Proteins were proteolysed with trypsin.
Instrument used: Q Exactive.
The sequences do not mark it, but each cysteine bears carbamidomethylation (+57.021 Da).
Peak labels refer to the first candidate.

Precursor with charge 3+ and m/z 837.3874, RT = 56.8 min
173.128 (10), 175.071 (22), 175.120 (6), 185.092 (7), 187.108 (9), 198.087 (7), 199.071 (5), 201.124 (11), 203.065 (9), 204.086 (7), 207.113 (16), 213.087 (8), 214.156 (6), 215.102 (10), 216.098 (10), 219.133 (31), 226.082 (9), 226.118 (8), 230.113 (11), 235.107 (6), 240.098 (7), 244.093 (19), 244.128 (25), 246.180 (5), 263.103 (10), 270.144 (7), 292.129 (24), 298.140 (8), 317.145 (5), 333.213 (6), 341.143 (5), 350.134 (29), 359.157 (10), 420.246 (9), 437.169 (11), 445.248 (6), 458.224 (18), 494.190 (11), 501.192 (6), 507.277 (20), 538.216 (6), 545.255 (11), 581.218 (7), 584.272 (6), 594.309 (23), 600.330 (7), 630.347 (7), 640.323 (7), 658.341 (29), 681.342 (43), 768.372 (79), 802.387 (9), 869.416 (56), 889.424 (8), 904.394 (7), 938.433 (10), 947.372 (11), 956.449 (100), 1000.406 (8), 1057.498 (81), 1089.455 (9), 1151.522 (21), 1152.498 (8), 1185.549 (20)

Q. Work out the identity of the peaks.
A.
246.180: y2+ +VK
333.213: y3+ +S
420.246: y4+ +S
507.277: y5+ +S
594.309: y6+ +S
681.342: y7+ +S
768.372: y8+ +S
869.416: y9+ +T
956.449: y10+ +S
1057.498: y11+ +T
1185.549: y12+ +Q
215.102: b2+ +VD
458.224: b4+ +KD
545.255: b5+ +S
658.341: b6+ +I
802.387: b8+ +GS
889.424: b9+ +S
1151.522: b11+ +FD
1089.455: b22++
938.433: y10-H2O+
584.272: y12-H2O++
640.323: b6-H2O+
187.108: a2+
630.347: a6+
173.128: internal-SI-CO
175.071: internal-SS
198.087: internal-SQ-H2O
201.124: internal-SI
203.065: internal-DS
207.113: internal-SF-CO
216.098: internal-SQ
230.113: internal-QT
235.107: internal-SF
244.128: internal-DK
263.103: internal-FD
317.145: internal-SQT
350.134: internal-SFD
359.157: internal-DKD
437.169: internal-SSFD

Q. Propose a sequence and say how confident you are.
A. VDKDSIGSSFDSSQTSTSSSSSSVK
Posterior probability: 0.99

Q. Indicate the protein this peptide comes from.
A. mRNA cap guanine-N(7) methyltransferase (rnmt, Q1MTD3), residues 20 to 44.

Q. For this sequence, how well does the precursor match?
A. Since the calculated m/z is 837.3841, the error works out to +4.0 ppm.